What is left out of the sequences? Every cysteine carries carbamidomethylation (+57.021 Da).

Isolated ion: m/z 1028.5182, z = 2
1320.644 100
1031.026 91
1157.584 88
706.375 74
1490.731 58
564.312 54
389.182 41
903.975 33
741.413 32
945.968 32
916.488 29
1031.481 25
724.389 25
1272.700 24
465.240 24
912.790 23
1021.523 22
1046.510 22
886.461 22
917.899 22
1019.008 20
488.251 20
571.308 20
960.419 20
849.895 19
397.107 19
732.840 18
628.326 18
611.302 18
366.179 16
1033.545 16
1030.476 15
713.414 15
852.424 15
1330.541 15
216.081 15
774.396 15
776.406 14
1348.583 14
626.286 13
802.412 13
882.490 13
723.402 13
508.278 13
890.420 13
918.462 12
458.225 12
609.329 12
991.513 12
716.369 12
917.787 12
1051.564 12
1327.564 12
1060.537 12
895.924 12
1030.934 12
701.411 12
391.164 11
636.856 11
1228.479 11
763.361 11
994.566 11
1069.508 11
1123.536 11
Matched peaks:
366.179	b3
465.240	b4
564.312	b5
763.361	y7
Likeliest peptide: DLHVVPVESIFGSDSLDAR (60%)

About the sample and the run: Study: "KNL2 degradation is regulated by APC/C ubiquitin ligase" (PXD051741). In terms of species, the sample is from Arabidopsis thaliana. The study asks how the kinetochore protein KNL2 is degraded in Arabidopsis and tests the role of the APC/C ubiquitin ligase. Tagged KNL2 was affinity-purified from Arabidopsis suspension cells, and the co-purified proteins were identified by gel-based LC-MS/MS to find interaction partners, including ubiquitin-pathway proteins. Experimental condition: extract: IgG bead affinity purification, in-gel tryptic digest. The proteins were cleaved with trypsin. Acquired on maXis.